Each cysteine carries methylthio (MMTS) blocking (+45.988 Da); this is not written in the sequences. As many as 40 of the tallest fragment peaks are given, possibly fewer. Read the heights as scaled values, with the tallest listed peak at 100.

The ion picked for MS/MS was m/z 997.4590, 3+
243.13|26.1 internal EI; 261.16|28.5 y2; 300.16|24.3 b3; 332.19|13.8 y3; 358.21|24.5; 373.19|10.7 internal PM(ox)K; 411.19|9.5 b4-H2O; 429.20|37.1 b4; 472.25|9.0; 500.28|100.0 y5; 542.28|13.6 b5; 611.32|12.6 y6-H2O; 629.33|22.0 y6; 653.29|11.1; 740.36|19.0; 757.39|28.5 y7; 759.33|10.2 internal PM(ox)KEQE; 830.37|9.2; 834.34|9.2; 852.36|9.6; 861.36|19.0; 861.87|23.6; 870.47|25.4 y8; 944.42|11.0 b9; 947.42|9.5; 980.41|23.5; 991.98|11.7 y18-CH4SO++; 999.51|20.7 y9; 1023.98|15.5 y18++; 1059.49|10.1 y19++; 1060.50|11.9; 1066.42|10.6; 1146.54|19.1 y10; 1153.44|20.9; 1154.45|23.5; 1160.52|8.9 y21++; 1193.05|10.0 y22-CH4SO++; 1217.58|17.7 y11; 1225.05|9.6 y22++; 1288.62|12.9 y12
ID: GEIEIESDAPM(ox)KEQEAAM(ox)EIQEPAANK
Match probability: 0.99
Modifications: oxidation on M11 and oxidation on M18
Formula: C123H200N32O50S2
Calculated mass: 2989.3532 Da
Precursor mass error: +0.6 ppm
Bonds covered: 16 of 26
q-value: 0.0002
From protein: PHD finger protein 3 (PHF3, Q92576)
Location: 1057-1083
Precursor neutral mass: 2989.355 Da
Stretches of unproven order: G1-I3, S7-D8, P10-E15, P23-A24, N26-K27
Likely interfering peptide: LSHEDDHILEDAGSSDISSDAACTNPNK, charge 3, m/z 996.43; its peaks: y3 (358.21), y4 (472.25), b7 (834.34), b8 (947.42), b9 (1060.50), y10 (1066.42)

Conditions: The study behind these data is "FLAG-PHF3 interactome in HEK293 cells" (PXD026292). Species: Homo sapiens. The study identifies PHF3 as a reader of the phosphorylated RNA polymerase II C-terminal domain and a regulator of transcription and mRNA stability. This dataset maps the PHF3 interactome: FLAG-tagged PHF3 was transiently expressed in HEK293T cells and immunoprecipitated with anti-FLAG beads, with empty-vector immunoprecipitations as controls, across several independent experiments. Proteolysis: trypsin. The spectra come from Q Exactive, and fragmentation was by HCD.